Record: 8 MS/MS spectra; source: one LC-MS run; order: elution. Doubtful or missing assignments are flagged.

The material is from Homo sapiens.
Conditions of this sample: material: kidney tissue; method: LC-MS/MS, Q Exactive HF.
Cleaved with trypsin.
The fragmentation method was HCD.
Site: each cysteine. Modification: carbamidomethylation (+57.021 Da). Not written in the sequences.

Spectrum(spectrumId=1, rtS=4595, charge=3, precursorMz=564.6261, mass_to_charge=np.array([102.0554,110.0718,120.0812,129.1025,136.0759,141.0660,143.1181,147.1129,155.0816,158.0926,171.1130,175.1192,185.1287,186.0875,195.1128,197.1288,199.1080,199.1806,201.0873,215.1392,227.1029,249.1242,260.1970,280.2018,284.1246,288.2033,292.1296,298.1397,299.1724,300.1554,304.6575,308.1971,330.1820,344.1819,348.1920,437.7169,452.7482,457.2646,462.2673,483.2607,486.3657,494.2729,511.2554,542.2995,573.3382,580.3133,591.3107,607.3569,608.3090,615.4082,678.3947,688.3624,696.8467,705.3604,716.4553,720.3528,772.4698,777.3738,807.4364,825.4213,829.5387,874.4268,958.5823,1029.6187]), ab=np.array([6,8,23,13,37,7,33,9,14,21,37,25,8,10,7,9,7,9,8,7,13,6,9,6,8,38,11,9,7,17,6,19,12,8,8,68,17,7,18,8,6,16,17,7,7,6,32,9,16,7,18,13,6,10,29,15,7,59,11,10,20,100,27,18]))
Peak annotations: {"y1 +R": 175.1192, "y2 +L": 288.2033, "y4 +SS": 462.2673, "y5 +E": 591.3107, "y6 +E": 720.3528, "y7 +G": 777.3738, "y8 +P": 874.4268, "y8 2+": 437.7169, "b3 +FSI": 348.1920, "b4 +Y": 511.2554, "b5 +P": 608.3090, "b6 +P": 705.3604, "y1-NH3": 158.0926, "b3-H2O": 330.1820, "a4": 483.2607, "a5": 580.3133, "internal-PG": 155.0816, "internal-PP": 195.1128, "internal-PGE": 284.1246, "internal-PPI": 308.1971, "Imm-E": 102.0554, "Imm-F": 120.0812, "Imm-Y": 136.0759}
Putative peptide: FSIYPPIPGEESSLR (secure, 99%)

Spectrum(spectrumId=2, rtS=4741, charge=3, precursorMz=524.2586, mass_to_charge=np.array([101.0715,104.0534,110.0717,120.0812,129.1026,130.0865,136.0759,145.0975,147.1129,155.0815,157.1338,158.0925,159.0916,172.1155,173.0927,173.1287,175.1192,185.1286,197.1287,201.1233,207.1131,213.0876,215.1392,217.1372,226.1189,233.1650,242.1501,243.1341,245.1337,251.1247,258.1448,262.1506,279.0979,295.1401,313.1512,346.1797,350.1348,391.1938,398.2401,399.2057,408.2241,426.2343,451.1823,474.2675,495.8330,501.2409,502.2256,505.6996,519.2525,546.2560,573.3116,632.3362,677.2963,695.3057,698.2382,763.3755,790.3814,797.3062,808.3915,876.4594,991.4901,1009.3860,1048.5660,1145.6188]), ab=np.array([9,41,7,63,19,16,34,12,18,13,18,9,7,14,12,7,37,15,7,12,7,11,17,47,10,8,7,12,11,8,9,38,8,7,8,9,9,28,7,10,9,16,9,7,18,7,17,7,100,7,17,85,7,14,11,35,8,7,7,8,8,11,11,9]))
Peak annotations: {"y1 +R": 175.1192, "y2 +S": 262.1506, "y3 +E": 391.1938, "y4 +Q": 519.2525, "y5 +I": 632.3362, "y6 +M": 763.3755, "y7 +L": 876.4594, "y8 +D": 991.4901, "b2 +ML": 245.1337, "b3 +T": 346.1797, "b6 +AYD": 695.3057, "b7 +L": 808.3915, "y1-NH3": 158.0925, "y4-H2O": 501.2409, "y4-NH3": 502.2256, "y4-H2O 2+": 251.1247, "b4-H2O": 399.2057, "b6-H2O": 677.2963, "b7-H2O": 790.3814, "a2": 217.1372, "internal-TA-CO": 145.0975, "internal-TA-H2O": 155.0815, "internal-TA": 173.0927, "internal-LT-H2O": 197.1287, "internal-LT": 215.1392, "internal-IQ": 242.1501, "internal-YD": 279.0979, "internal-AYD": 350.1348, "internal-TAYD": 451.1823, "Imm-Q": 101.0715, "Imm-M": 104.0534, "Imm-Y": 136.0759}
Putative peptide: MLTAYDLMIQESR (secure, 99%)

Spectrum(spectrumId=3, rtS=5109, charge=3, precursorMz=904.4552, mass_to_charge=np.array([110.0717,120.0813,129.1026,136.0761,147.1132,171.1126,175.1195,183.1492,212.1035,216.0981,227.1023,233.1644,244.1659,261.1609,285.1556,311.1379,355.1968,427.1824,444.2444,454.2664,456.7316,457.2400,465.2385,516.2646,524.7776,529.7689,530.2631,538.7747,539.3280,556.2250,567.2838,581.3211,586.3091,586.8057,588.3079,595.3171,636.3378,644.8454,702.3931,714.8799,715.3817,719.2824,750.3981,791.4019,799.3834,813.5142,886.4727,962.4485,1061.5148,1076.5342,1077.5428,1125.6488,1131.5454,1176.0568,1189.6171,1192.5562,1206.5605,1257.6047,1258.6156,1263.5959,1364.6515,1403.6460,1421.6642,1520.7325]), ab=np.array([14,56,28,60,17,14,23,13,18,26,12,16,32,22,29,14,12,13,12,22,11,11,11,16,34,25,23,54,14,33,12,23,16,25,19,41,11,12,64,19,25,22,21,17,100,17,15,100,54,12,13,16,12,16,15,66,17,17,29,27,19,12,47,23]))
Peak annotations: {"y1 +K": 147.1132, "y2 +P": 244.1659, "y4 +AE": 444.2444, "y7 +PEE": 799.3834, "y8 +Y": 962.4485, "y9 +V": 1061.5148, "y10 +M": 1192.5562, "y11 +A": 1263.5959, "y12 +T": 1364.6515, "y13 +G": 1421.6642, "y14 +V": 1520.7325, "b3 2+ +(ac)-LGK": 171.1126, "y1-H2O": 129.1026, "y3-H2O": 355.1968, "y13-H2O": 1403.6460, "internal-PEEA": 427.1824, "internal-PEEAE": 556.2250, "Imm-F": 120.0813, "Imm-Y": 136.0761}
Putative peptide: (ac)-LGKDPNTYFIVGTAMVYPEEAEPK (favoured, 70%); else LGK(ac)DPNTYFIVGTAMVYPEEAEPK (outside chance, 20%)

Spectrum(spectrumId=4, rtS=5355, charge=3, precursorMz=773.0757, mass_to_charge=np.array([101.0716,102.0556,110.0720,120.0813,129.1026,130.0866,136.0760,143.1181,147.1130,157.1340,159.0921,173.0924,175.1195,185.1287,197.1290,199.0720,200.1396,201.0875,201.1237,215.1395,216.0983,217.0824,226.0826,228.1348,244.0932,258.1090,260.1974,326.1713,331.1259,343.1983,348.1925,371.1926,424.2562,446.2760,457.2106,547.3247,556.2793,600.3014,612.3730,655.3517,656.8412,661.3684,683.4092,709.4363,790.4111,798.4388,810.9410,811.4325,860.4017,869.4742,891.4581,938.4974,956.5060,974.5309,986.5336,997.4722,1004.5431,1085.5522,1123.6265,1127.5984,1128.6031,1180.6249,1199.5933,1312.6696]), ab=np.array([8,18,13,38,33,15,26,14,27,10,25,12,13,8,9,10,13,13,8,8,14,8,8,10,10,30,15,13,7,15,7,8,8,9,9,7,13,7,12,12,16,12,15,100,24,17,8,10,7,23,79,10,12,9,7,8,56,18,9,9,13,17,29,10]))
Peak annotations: {"y1 +K": 147.1130, "y2 +L": 260.1974, "y3 +W": 446.2760, "y4 +T": 547.3247, "y5 +N": 661.3684, "y6 +E": 790.4111, "y7 +T": 891.4581, "y8 +L": 1004.5431, "b5": 612.3730, "b6 +A": 683.4092, "b7 +D": 798.4388, "b8 +A": 869.4742, "b9 +S": 956.5060, "b10 +E": 1085.5522, "b11 +N": 1199.5933, "b11 2+": 600.3014, "b12 +L": 1312.6696, "b12 2+": 656.8412, "y1-H2O": 129.1026, "y1-NH3": 130.0866, "y8-H2O": 986.5336, "b9-H2O": 938.4974, "internal-LA-CO": 157.1340, "internal-LA": 185.1287, "internal-LT-H2O": 197.1290, "internal-SE-H2O": 199.0720, "internal-NL-CO": 200.1396, "internal-LT": 215.1395, "internal-NT": 216.0983, "internal-SE": 217.0824, "internal-EN-H2O": 226.0826, "internal-NL": 228.1348, "internal-EN": 244.0932, "internal-QE": 258.1090, "internal-SEN": 331.1259, "internal-LQE": 371.1926, "Imm-Q": 101.0716, "Imm-E": 102.0556, "Imm-W": 159.0921}
Putative peptide: KLQELADASENLLTENTWLK isolated at M+1 (probable, 90%)

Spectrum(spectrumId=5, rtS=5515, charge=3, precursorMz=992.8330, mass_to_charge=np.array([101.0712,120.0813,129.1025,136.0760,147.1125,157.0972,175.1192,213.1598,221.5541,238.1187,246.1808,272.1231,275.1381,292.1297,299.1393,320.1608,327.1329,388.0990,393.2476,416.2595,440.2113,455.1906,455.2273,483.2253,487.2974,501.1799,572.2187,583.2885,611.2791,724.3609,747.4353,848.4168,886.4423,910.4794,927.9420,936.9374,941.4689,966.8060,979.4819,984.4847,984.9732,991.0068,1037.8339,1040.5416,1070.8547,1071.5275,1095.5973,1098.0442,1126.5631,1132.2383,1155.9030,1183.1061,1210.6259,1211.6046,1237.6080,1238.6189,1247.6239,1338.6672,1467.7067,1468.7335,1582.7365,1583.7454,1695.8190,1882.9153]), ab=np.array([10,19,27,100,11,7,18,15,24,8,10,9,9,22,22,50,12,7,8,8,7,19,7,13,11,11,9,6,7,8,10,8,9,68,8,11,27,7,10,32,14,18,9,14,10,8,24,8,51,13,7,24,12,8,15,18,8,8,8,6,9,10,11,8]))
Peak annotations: {"y1 +R": 175.1192, "y3 +QI": 416.2595, "y4 +A": 487.2974, "y7 +PYY": 910.4794, "y9 +GK": 1095.5973, "y10 +D": 1210.6259, "y11 +Q": 1338.6672, "y12 +E": 1467.7067, "y13 +D": 1582.7365, "y14 +I": 1695.8190, "y14 2+": 848.4168, "y16 2+ +SV": 941.4689, "y17 2+ +V": 991.0068, "y18 2+ +V": 1040.5416, "y19 2+ +D": 1098.0442, "y20 2+ +G": 1126.5631, "y21 2+ +I": 1183.1061, "b2 +GV": 157.0972, "b3 +Y": 320.1608, "b4 +Y": 483.2253, "b5 +Q": 611.2791, "b6 +I": 724.3609, "y22-NH3 2+": 1238.6189, "a2": 129.1025, "a4": 455.2273, "a5": 583.2885, "internal-VI": 213.1598, "internal-GDV": 272.1231, "internal-YQ": 292.1297, "internal-YY-CO": 299.1393, "internal-YY": 327.1329, "internal-YYQ": 455.1906, "Imm-Q": 101.0712, "Imm-Y": 136.0760, "y13 13C": 1583.7454}
Putative peptide: GVYYQIGDVVSVIDEQDGKPYYAQIR isolated at M+1 (probable, 90%)

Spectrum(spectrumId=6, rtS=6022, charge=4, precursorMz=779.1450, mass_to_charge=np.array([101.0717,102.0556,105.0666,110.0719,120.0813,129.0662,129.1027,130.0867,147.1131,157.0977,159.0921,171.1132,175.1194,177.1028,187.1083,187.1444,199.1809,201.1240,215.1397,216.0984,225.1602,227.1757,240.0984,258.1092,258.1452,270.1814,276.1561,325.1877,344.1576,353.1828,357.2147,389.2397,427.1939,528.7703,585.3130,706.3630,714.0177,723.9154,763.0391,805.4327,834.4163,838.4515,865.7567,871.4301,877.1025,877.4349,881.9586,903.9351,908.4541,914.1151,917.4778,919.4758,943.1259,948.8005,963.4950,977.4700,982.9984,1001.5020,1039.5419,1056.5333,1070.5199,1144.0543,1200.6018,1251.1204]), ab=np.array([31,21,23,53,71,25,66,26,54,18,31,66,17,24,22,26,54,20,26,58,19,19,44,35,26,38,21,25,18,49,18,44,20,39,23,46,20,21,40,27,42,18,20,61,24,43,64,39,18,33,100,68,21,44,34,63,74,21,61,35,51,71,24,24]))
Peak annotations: {"y1 +K": 147.1131, "y2 +E": 276.1561, "y3 +L": 389.2397, "y6 +TTD": 706.3630, "y7 +V": 805.4327, "y8 +N": 919.4758, "y9 +H": 1056.5333, "y9 2+": 528.7703, "y10 2+ +L": 585.3130, "y16 2+": 903.9351, "y17 2+ +F": 977.4700, "y19 2+ +SV": 1070.5199, "y19 3+": 714.0177, "y20 2+ +F": 1144.0543, "y20 3+": 763.0391, "y21 2+ +I": 1200.6018, "y22 2+ +T": 1251.1204, "y22 3+": 834.4163, "y23 3+ +Q": 877.1025, "y25 3+ +SQ": 948.8005, "b2 +LG": 171.1132, "b3 +V": 270.1814, "b4 +S": 357.2147, "b17 2+": 908.4541, "y1-H2O": 129.1027, "y1-NH3": 130.0867, "y2-H2O": 258.1452, "internal-GV": 157.0977, "internal-VS": 187.1083, "internal-TI-CO": 187.1444, "internal-VT": 201.1240, "internal-TI": 215.1397, "internal-SQ": 216.0984, "internal-DAA": 258.1092, "internal-SQQ": 344.1576, "Imm-Q": 101.0717, "Imm-E": 102.0556, "Imm-H": 110.0719, "Imm-F": 120.0813, "y23 3+ 13C": 877.4349}
Putative peptide: LGVSQQTIFSVFHNDAAELHNVTTDLEK (secure, 99%)

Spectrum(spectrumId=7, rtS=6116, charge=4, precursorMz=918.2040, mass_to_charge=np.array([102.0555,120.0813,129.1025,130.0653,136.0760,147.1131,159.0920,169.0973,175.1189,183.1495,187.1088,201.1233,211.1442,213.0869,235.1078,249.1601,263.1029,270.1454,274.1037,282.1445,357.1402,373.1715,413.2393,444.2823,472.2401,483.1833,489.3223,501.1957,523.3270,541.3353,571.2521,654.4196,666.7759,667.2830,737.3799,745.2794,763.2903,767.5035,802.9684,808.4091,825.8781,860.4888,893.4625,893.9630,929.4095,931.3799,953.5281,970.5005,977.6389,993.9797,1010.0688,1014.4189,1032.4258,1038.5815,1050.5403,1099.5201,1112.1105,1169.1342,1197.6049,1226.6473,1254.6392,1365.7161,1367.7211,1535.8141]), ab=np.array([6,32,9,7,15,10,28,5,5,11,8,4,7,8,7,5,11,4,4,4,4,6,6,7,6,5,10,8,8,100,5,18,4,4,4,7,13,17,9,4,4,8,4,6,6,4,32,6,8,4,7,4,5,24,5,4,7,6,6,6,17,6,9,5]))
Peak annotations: {"y1 +K": 147.1131, "y4 +PSI": 444.2823, "y5 +P": 541.3353, "y6 +L": 654.4196, "y7 +L": 767.5035, "y9 +PI": 977.6389, "y9 2+": 489.3223, "y14 2+": 802.9684, "y15 2+ +D": 860.4888, "y16 2+ +W": 953.5281, "y17 2+ +I": 1010.0688, "y18 2+ +G": 1038.5815, "y19 2+ +F": 1112.1105, "y20 2+ +N": 1169.1342, "y21 2+ +D": 1226.6473, "b2 +FD": 263.1029, "b8": 763.2903, "b10 +PA": 931.3799, "b11 +T": 1032.4258, "y1-H2O": 129.1025, "y5-H2O": 523.3270, "b8-H2O": 745.2794, "b11-H2O": 1014.4189, "a2": 235.1078, "internal-PA": 169.0973, "internal-PI-CO": 183.1495, "internal-SI": 201.1233, "internal-PI": 211.1442, "internal-DP": 213.0869, "internal-PAT": 270.1454, "internal-PPS": 282.1445, "internal-PDGS": 357.1402, "internal-PDGSGS": 501.1957, "internal-PATWD": 571.2521, "Imm-E": 102.0555, "Imm-F": 120.0813, "Imm-W": 159.0920}
Putative peptide: FDPDGSGSPATWDNFGIWDNRIDEPILLPPSIK (secure, 99%)

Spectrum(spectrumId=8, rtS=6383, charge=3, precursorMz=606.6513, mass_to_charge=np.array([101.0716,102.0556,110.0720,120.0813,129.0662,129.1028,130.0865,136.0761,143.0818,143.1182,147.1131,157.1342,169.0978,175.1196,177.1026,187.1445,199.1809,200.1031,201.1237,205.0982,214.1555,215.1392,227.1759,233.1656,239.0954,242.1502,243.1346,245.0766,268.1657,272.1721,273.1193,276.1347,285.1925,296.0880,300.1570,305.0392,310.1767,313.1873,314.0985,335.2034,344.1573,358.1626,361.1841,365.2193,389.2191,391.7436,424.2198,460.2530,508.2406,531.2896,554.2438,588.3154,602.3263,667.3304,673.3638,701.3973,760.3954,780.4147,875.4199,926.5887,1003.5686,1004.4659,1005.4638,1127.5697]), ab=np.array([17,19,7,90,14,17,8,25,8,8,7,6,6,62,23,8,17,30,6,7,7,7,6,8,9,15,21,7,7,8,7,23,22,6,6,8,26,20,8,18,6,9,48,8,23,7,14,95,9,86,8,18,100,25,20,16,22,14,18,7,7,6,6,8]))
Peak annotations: {"y1 +R": 175.1196, "y3 +AD": 361.1841, "y5 +AV": 531.2896, "y6 +A": 602.3263, "y7 +A": 673.3638, "y8 +S": 760.3954, "y9 +D": 875.4199, "y10 +E": 1004.4659, "b2 +AG": 129.0662, "b3 +A": 200.1031, "b4 +L": 313.1873, "b5 +F": 460.2530, "b6 +Q": 588.3154, "b7 +L": 701.3973, "y2-NH3": 273.1193, "y3-NH3": 344.1573, "b11-H2O": 1127.5697, "a2": 101.0716, "a4": 285.1925, "internal-AA": 143.0818, "internal-LL-CO": 199.1809, "internal-QL-CO": 214.1555, "internal-LE-CO": 215.1392, "internal-LL": 227.1759, "internal-QL": 242.1502, "internal-LE": 243.1346, "internal-ED": 245.0766, "internal-FQ": 276.1347, "internal-LED": 358.1626, "internal-LFQ": 389.2191, "Imm-E": 102.0556, "Imm-F": 120.0813, "y10 13C": 1005.4638}
Putative peptide: AGALFQLLEDSAAAVADR (secure, 99%)